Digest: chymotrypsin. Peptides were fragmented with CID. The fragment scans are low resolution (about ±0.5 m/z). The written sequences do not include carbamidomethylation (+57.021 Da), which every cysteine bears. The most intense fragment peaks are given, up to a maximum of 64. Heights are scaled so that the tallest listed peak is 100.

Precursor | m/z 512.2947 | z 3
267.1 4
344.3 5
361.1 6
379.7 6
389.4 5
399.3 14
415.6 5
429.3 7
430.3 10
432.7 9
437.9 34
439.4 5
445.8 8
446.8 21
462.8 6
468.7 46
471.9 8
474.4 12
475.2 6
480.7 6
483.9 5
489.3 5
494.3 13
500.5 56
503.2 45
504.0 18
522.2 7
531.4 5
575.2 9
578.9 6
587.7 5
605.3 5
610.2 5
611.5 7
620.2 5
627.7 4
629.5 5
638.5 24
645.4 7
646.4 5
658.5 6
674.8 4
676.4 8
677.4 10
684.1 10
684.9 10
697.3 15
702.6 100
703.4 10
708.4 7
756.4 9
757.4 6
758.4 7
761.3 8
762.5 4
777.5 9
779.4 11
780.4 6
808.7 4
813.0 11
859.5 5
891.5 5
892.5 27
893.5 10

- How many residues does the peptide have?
  Length: 15 residues.

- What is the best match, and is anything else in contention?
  {"TGKGATEITTTITKL": 0.99}

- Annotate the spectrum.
  b14++	702.6
b14+++	468.7
b13++	638.5
y4	474.4
b9++	430.3
y5	575.2
y7	777.5
y6	676.4
y8++	445.8
b7	645.4
b8	758.4
y6-H2O	658.5
y3	361.1
b8++	379.7
b10++	480.7
b9	859.5
y7++	389.4
b11++	531.4

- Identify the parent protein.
  Alpha-2-macroglobulin (A2M, Q7SIH1, Bos taurus), residues 336 to 350.

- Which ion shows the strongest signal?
  m/z 702.6 is b14++: the first 14 residues (TGKGATEITTTITK), charge 2+.

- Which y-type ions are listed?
  y3, y4, y5, y6, y7 and y8.